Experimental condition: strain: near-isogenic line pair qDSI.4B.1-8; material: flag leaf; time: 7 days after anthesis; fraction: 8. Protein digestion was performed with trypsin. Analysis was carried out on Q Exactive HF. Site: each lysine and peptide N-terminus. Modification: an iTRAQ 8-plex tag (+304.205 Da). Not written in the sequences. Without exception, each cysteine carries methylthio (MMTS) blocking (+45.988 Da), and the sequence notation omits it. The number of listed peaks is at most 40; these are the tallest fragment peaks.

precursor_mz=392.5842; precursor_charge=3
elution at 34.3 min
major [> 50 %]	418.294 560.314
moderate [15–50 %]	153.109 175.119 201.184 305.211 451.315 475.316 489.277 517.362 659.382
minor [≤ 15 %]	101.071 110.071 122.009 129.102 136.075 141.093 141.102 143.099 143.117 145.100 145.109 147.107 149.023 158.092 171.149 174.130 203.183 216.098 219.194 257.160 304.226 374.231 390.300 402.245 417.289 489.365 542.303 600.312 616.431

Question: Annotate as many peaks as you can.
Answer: 101.071: imm Q | 158.092: y1-NH3 | 175.119: y1 | 216.098: internal SQ | 257.160: y2-NH3 | 305.211: intact tag | 390.300: a1 | 402.245: y3 | 418.294: b1 | 489.277: y4 | 489.365: a2 | 517.362: b2 | 542.303: y5-H2O | 560.314: y5 | 616.431: b3 | 659.382: y6

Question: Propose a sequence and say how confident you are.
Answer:
1. LVVASQVR (0.99)

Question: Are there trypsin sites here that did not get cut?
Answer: None were missed.

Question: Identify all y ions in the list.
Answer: y1, y3, y4, y5 and y6.